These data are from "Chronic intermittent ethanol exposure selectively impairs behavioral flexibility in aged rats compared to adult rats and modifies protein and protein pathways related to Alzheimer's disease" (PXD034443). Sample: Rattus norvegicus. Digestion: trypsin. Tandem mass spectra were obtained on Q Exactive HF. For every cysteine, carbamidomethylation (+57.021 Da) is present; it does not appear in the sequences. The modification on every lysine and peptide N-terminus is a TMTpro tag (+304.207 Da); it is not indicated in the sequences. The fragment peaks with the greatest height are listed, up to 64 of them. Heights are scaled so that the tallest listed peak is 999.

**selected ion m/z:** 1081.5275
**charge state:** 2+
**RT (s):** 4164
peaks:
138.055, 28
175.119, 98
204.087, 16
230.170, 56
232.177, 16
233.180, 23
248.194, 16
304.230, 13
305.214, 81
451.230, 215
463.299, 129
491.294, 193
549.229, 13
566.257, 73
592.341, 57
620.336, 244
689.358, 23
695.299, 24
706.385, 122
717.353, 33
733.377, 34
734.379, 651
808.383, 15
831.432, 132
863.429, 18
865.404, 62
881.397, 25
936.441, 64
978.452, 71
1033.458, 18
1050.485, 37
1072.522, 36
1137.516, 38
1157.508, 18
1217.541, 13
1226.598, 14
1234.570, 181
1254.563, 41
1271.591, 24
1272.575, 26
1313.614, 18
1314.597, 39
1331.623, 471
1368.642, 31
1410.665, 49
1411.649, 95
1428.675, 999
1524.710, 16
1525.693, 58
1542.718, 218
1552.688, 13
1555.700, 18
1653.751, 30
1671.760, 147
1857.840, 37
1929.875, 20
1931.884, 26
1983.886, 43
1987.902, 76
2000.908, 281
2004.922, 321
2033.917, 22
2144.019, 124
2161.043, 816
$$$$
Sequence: WENPPPSNAGLEDFER
How sure: 99%
Monoisotopic mass: 2161.0401 Da; Matched intensity: 67%; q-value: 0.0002; Precursor neutral mass: 2161.040 Da; Stretches of unproven order: F14-E15
Labelled peaks:
m/z 1428.675: y(13)
m/z 734.379: b(3)
m/z 1331.623: y(12)
m/z 620.336: b(2)
m/z 1542.718: y(14)
m/z 451.230: y(3)
m/z 491.294: b(1)
m/z 1234.570: y(11)
m/z 1671.760: y(15)
m/z 831.432: b(4)
m/z 463.299: a(1)
m/z 706.385: a(3)
m/z 175.119: y(1)
m/z 1411.649: y(13)-NH3
m/z 305.214: intact tag
m/z 566.257: y(4)
m/z 936.441: y(8)
m/z 865.404: y(7)
m/z 1525.693: y(14)-NH3
m/z 592.341: a(2)
m/z 1410.665: y(13)-H2O
m/z 1314.597: y(12)-NH3
m/z 1137.516: y(10)
m/z 1050.485: y(9)
m/z 1072.522: precursor-H2O^2+
m/z 717.353: b(3)-NH3
m/z 1653.751: y(15)-H2O
m/z 695.299: y(5)
m/z 1313.614: y(12)-H2O
m/z 1033.458: y(9)-NH3
m/z 1524.710: y(14)-H2O
m/z 808.383: y(6)
m/z 1217.541: y(11)-NH3
m/z 549.229: y(4)-NH3